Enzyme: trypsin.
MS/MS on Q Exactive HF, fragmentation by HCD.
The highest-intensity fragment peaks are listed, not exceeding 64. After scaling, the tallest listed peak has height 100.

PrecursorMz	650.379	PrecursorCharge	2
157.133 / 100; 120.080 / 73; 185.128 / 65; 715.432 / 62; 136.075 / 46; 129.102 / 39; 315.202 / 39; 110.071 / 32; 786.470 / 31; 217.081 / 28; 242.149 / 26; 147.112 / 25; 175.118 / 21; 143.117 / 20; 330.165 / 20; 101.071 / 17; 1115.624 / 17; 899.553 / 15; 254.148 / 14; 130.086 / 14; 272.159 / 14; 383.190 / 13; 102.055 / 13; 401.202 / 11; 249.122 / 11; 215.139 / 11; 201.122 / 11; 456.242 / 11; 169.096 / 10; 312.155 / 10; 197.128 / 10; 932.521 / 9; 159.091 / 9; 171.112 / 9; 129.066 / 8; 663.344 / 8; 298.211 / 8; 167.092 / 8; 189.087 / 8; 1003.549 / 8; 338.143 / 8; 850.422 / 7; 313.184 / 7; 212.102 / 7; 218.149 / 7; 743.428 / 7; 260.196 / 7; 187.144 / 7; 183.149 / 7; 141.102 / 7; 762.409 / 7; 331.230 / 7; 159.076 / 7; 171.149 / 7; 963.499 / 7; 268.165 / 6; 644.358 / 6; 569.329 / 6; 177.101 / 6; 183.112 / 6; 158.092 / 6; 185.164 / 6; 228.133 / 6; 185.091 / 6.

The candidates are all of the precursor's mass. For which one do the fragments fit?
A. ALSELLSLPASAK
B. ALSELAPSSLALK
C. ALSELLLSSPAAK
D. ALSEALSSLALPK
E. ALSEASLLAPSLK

Selected: B, ALSELAPSSLALK.

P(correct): 99%
Peak identities:
ion	m/z
imm E	102.055
y1-H2O	129.102
y1-NH3	130.086
y1	147.112
a2	157.133
b2	185.128
b3-H2O	254.148
y2	260.196
b3	272.159
internal LAL	298.211
internal LSE-H2O	312.155
internal LSE	330.165
y3	331.230
b4-H2O	383.190
b4	401.202
internal PSSLA	456.242
internal PSSLAL	569.329
y7	715.432
y8	786.470
y9	899.553
y11	1115.624